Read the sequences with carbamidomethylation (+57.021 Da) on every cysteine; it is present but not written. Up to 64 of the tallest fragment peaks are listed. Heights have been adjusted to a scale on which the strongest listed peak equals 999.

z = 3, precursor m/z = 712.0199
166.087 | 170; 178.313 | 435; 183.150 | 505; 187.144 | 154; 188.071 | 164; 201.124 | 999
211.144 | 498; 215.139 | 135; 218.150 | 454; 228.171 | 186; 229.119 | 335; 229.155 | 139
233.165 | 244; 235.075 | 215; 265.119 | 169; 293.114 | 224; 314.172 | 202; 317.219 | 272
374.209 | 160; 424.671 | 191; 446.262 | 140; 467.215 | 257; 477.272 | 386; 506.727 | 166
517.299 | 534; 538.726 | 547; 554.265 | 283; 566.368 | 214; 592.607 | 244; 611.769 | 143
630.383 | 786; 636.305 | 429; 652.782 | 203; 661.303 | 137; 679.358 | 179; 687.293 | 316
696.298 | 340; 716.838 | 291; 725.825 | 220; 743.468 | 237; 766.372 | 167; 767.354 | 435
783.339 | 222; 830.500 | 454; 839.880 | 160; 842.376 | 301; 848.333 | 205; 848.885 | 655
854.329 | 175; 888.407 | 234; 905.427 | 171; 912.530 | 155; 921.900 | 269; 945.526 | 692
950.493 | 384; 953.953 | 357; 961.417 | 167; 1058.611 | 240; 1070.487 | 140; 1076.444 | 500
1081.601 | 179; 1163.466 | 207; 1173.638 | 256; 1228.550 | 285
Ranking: {"SM[+15.9949]DNNRNLDLDSIIAEVKA": "99%"}
Modifications: oxidation on M2; Molecular formula: C87H148N26O34S; Explained intensity: 47%; Backbone bonds with an ion: 12 of 18; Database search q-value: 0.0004
Matched peaks: y_2 218.150, y_3 317.219, y_4 446.262, y_5 517.299, y_6 630.383, y_7 743.468, y_8 830.500, y_9 945.526, y_10 1058.611, y_11 1173.638, y_17^2 950.493, b_2 235.075, b_7 848.333, b_7^2 424.671, b_8 961.417, b_9 1076.444, b_9^2 538.726, b_11^2 652.782, b_12^2 696.298, y_2-NH3 201.124, b_12-H2O^2 687.293, internal VK 228.171, internal LD 229.119, internal IAE 314.172

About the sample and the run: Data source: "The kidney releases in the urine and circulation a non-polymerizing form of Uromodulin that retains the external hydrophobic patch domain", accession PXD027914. The sample is from Homo sapiens. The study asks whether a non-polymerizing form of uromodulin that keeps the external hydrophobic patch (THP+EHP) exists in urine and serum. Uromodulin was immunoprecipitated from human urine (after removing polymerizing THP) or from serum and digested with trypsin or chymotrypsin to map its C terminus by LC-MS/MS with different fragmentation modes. Sample conditions: method: Orbitrap Fusion Lumos, chymotrypsin digest, EThcD. Enzyme used for proteolysis: chymotrypsin. Fragmented using HCD.